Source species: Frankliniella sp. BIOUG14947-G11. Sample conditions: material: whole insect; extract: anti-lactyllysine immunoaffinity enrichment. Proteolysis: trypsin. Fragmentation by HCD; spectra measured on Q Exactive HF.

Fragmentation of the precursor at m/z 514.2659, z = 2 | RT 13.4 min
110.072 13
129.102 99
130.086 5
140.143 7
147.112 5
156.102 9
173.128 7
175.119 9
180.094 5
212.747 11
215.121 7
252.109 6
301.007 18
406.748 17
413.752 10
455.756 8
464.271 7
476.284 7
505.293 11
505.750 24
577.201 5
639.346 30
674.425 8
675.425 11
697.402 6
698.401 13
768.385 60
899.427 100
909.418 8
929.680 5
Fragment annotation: y1 +R = 175.119; y3 +K(lac)T = 476.284; y4 +Y = 639.346; y5 +E = 768.385; y6 +M = 899.427; prec-17^2 = 505.750
Candidates:
- KMEYK(lac)TR (90%)
PTMs: lactylation on K5
Precursor error: +0.4 ppm
Intensity explained: 44%
Bonds covered: 5 of 6
Observed mass: 1026.517 Da
Order taken from the database: K5-T6